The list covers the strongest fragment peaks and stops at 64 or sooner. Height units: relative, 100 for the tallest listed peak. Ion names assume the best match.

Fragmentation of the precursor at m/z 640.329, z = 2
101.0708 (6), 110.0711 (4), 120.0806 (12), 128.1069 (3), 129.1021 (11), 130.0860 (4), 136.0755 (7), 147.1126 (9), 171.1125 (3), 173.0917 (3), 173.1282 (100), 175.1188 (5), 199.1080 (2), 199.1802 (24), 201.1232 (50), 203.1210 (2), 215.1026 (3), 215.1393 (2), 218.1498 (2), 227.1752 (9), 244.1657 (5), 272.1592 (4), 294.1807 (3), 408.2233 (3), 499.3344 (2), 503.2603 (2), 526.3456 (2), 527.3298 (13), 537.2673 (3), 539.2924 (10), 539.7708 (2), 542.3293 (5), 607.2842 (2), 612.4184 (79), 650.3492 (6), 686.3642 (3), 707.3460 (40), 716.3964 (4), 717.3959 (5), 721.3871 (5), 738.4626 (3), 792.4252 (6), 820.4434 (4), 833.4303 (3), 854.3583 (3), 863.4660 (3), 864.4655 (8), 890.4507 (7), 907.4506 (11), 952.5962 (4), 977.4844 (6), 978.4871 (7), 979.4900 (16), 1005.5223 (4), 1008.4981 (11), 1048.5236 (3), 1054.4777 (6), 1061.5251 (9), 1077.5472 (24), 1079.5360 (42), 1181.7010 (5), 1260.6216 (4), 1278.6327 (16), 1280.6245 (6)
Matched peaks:
mz,ion
147.1126,y(1) +K
294.1807,y(2) +F
408.2233,y(3) +N
537.2673,y(4) +E
650.3492,y(5) +L
721.3871,y(6) +A
792.4252,y(7) +A
907.4506,y(8) +D
1008.4981,y(9) +T
1079.5360,y(10) +A
201.1232,b(2) +TV
272.1592,b(3) +A
129.1021,y(1)-H2O
130.0860,y(1)-NH3
1061.5251,y(10)-H2O
173.1282,a(2)
244.1657,a(3)
171.1125,VA internal
173.0917,AT internal
120.0806,immonium F
First choice: TVATDAALENFK, 99%
Chemical formula: C56H90N14O20; Calculated mass: 1278.6456 Da; Backbone bonds with an ion: 10 of 11; Neutral mass: 1278.643 Da; Order not shown by the fragments: T1-V2

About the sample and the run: This one is from Nicotiana benthamiana. Enzyme: trypsin. Processing: isotope clusters collapsed and converted to charge 1; other peaks left as measured.